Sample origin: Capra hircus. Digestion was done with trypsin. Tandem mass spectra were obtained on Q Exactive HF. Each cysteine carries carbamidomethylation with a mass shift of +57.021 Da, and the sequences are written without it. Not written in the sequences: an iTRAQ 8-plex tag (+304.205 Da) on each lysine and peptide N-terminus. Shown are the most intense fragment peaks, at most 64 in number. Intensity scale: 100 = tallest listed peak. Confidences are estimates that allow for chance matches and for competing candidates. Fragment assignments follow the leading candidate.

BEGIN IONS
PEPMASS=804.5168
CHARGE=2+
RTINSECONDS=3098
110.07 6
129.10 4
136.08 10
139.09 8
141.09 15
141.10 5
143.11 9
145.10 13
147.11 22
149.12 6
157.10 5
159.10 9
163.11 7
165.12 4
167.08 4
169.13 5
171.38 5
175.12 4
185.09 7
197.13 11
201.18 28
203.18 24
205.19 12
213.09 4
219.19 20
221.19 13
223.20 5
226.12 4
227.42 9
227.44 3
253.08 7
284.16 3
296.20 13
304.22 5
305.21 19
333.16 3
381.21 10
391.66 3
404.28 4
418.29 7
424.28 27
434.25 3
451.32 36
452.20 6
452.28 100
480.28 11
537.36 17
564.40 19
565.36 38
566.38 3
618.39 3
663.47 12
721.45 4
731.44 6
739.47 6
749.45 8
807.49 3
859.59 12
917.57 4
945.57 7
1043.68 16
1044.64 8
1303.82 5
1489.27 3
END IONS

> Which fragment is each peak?
ion	m/z
y1	451.32
y2	564.40
y3	663.47
y5	859.59
y7	1043.68
b1	452.28
b2	565.36
b4	749.45
b6	945.57
b7	1044.64
b4-H2O	731.44
a1	424.28
a2	537.36
a4	721.45
a6	917.57
int. PS-CO	157.10
int. PS-H2O	167.08
int. PV-CO	169.13
int. PS	185.09
int. PV	197.13
int. PVV	296.20
int. PSPV	381.21
int. PSPVV	480.28

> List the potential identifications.
- FLPSPVVIK (99%)

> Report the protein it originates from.
Cullin-3 (A0A8C2NK79), residues 767 to 775; number of other genes with the same peptide: 4.